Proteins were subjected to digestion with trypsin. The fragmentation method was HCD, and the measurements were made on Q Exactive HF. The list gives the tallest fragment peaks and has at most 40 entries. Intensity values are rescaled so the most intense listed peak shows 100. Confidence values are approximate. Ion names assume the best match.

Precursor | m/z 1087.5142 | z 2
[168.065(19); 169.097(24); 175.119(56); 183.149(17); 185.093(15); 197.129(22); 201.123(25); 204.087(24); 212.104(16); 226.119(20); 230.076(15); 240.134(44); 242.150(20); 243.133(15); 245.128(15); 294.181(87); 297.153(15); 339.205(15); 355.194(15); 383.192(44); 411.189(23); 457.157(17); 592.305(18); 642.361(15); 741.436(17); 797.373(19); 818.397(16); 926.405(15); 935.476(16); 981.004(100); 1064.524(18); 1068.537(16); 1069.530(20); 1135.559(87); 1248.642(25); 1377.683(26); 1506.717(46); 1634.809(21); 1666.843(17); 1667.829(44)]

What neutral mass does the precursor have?
Using (m/z − 1.00728) × 2, the mass is 2173.014 Da.

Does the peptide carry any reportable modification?
Yes. Modification list: cyclisation to pyroglutamate on the N-terminus.

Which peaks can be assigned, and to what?
175.119 = y1 | 592.305 = y6 | 935.476 = y9 | 1064.524 = y10 | 1135.559 = y11 | 1248.642 = y12 | 1377.683 = y13 | 1506.717 = y14 | 1634.809 = y15 | 411.189 = b4 | 797.373 = b7 | 926.405 = b8 | 383.192 = a4

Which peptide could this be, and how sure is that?
[Gln->pyro-Glu]-QADLEKEELAEELTSSVSGR [99%]

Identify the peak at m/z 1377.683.
m/z 1377.683 is identified as y13, representing the last 13 residues (ELAEELTSSVSGR), charge 1+.

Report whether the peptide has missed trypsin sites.
1 missed: after K6.

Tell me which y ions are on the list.
y1, y6, y9, y10, y11, y12, y13, y14 and y15.